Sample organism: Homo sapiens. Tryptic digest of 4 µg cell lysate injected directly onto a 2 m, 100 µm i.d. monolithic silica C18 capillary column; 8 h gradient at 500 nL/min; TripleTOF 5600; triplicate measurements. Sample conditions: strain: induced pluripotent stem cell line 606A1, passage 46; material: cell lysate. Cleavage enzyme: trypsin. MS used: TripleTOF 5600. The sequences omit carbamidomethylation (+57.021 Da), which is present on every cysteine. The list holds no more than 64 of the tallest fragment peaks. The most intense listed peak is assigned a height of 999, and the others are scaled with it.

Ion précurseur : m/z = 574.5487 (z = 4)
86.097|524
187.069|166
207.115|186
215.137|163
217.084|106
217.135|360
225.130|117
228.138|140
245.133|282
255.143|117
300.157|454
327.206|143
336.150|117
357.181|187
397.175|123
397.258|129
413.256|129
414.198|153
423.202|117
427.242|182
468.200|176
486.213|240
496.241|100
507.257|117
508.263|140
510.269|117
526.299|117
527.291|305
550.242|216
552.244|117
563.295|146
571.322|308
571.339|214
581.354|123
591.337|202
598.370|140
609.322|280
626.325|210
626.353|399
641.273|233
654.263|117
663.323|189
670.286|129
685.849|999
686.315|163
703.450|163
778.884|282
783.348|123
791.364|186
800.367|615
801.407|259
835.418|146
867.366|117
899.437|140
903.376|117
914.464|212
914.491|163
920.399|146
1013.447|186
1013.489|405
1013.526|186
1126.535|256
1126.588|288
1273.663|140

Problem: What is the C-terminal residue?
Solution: That is lysine (K).

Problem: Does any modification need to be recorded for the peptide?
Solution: No modification to report.

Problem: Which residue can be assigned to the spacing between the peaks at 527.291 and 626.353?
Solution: Observed 99.062, residue mass 99.068, matched to valine (V).

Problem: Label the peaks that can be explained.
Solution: y3+ 397.258, y4+ 526.299, y6+ 800.367, y7+ 899.437, y8+ 1013.489, y11++ 685.849, y13++ 778.884, y14++ 835.418, b3+ 300.157, b5+ 527.291, b6+ 626.353, y4-NH3++ 255.143, y6-NH3+ 783.348, b6-NH3+ 609.322, int INV 327.206, int GEIN 414.198, int PFLNV 571.322, imm(L/I) 86.097

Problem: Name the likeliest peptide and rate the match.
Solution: LGEINVIGEPFLNVNCEHIK, 99%